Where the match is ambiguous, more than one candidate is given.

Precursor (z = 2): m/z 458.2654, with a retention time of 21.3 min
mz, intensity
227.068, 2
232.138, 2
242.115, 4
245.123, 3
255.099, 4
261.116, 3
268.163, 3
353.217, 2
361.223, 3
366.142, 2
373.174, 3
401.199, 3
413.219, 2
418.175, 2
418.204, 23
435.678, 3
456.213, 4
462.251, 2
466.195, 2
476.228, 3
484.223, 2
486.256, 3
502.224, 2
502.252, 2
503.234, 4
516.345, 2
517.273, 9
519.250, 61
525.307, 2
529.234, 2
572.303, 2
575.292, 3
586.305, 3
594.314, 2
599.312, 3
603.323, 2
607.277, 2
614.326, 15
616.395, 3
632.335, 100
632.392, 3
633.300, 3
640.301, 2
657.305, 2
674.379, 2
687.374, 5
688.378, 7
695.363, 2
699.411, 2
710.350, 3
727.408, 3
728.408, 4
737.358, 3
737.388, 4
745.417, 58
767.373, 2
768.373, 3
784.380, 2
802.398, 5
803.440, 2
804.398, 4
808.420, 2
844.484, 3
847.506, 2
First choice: AVILTGEGR, probability 0.99
Modified residues: none
Molecular formula: C39H70N12O13
Calculated mass: 914.5185 Da
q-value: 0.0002
Protein match: Enoyl-CoA hydratase (CCNA_01927, A0A0H3C7R8)
Residues: 52-60
Order not shown by the fragments: G6-E7, G8-R9
Assigned peaks:
232.138,y2
418.204,y4
519.250,y5
632.335,y6
745.417,y7
844.484,y8
502.224,y5-17
614.326,y6-18
727.408,y7-18
401.199,LTGE internal

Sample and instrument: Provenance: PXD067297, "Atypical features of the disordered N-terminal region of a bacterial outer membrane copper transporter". Sample source (organism): Caulobacter vibrioides NA1000. The sample: strain: NA1000; medium: PYE. Proteins were digested with trypsin. The data come from timsTOF Pro.